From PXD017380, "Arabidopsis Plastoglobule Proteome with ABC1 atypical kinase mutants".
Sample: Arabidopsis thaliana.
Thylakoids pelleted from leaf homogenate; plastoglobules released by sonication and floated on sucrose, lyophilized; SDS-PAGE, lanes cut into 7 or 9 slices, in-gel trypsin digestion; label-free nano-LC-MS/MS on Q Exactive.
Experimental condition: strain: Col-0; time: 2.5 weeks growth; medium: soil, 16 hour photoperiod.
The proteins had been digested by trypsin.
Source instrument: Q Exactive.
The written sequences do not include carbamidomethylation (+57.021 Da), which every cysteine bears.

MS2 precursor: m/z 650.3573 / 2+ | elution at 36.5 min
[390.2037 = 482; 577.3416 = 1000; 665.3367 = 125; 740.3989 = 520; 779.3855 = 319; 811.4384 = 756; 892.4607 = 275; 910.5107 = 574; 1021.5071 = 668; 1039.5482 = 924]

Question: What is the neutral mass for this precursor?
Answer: 1298.700 Da, found by subtracting 1.00728 from the m/z and multiplying the difference by 2.

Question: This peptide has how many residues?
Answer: The peptide is 11 residues long.

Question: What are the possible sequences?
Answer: FLEVAYPYVAK
Probability correct: 0.99
Other contenders: none

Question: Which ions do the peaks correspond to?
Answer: y5 577.3416, y6 740.3989, y7 811.4384, y8 910.5107, y9 1039.5482, b3 390.2037

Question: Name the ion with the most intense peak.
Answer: mz=577.3416; ion=y5; description=the last 5 residues (PYVAK), charge 1+

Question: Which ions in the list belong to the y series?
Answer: y5, y6, y7, y8 and y9.

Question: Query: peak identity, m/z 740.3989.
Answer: mz=740.3989; ion=y6; description=the last 6 residues (YPYVAK), charge 1+